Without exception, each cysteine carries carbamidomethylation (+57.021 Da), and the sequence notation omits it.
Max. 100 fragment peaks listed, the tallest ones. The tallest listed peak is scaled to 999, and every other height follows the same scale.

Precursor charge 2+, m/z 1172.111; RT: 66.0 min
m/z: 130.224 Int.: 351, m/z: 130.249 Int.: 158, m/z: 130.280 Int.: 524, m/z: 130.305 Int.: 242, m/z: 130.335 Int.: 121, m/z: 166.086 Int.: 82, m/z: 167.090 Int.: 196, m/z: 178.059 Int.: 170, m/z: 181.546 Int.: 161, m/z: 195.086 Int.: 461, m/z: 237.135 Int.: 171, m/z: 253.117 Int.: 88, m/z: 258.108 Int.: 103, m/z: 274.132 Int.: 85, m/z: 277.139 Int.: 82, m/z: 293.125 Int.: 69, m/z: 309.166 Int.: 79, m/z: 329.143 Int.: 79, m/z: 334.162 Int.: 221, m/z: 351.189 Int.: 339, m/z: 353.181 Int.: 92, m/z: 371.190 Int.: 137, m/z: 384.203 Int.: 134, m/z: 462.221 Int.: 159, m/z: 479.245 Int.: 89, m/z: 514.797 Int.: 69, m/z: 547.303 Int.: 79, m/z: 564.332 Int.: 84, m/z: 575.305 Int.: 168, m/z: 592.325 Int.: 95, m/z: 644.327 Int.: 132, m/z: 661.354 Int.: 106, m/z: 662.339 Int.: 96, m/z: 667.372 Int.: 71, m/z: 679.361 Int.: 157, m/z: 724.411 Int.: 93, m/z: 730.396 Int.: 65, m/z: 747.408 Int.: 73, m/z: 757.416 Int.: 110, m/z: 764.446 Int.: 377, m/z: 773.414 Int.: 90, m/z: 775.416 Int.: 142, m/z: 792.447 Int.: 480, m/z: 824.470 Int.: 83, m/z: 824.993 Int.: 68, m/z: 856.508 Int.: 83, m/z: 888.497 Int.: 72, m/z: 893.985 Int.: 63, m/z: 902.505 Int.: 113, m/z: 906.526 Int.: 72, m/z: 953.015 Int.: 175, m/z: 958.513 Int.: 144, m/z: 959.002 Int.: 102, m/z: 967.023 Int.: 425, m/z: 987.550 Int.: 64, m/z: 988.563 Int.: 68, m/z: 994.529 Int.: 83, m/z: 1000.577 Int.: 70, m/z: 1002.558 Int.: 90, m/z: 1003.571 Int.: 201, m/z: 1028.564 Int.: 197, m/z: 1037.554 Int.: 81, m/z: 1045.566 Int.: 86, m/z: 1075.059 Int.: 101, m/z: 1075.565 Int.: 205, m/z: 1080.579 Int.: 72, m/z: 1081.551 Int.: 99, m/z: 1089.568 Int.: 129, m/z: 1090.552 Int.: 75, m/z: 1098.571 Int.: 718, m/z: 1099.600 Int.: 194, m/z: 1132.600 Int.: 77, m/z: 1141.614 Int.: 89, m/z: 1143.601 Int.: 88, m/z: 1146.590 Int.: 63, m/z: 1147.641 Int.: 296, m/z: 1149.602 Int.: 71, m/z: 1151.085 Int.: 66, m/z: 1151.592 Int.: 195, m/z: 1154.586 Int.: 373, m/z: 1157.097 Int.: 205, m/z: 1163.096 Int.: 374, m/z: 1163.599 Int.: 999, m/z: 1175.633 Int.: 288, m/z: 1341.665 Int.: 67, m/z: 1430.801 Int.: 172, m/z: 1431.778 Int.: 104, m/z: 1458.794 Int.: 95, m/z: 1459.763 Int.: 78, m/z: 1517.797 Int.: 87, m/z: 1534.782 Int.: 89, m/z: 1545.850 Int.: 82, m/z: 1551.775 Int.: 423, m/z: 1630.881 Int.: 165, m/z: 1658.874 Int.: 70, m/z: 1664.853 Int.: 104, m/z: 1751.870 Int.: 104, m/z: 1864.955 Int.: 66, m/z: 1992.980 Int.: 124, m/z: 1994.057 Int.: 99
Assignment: GHRQLSLPRFPSVSLQEASSF
Confidence: 0.99
Chemical formula: C104H163N31O31
Share of listed intensity explained: 51%
Cleavages seen: 12 of 20
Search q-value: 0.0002
Protein: Proline-rich protein 4 (PRR4, Q16378)
Location: 98-118
Species: Homo sapiens
Measured neutral mass: 2342.207 Da
Order taken from the database: P8-Q16
Peak identities: 1163.599 (precursor-NH3++), 792.447 (b(7)), 195.086 (b(2)), 967.023 (b(17)++), 1551.775 (y(14)), 764.446 (a(7)), 1163.096 (precursor-H2O++), 351.189 (b(3)), 1175.633 (b(10)-NH3), 334.162 (b(3)-NH3), 1075.565 (y(19)++ 13C), 1028.564 (b(9)-NH3), 167.090 (a(2)), 575.305 (b(5)-NH3), 462.221 (b(4)-NH3), 679.361 (b(6)), 958.513 (b(17)-NH3++), 775.416 (b(7)-NH3), 371.190 (LQE internal), 1089.568 (b(20)++), 902.505 (b(16)++), 661.354 (b(6)-H2O), 1664.853 (y(15)), 1751.870 (y(16)), 258.108 (QE internal), 1075.059 (y(19)++), 662.339 (b(6)-NH3), 1458.794 (b(13)-NH3), 592.325 (b(5)), 353.181 (LQE-H2O internal), 1002.558 (b(18)++), 773.414 (b(14)-NH3++), 479.245 (b(4)), 1143.601 (y(20)++), 253.117 (y(2)), 564.332 (a(5)), 1545.850 (b(14)-NH3), 166.086 (y(1)), 1037.554 (b(19)-NH3++), 329.143 (QEA internal), 1080.579 (b(20)-H2O++), 1864.955 (y(17)), 893.985 (b(16)-NH3++)

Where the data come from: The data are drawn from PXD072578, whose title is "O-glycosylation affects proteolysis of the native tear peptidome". In terms of species, the sample is from Homo sapiens. Sample conditions: material: tear fluid; extract: endogenous peptides (10 kDa filtrate). The samples were not digested with a protease. Acquired on Orbitrap Eclipse with HCD.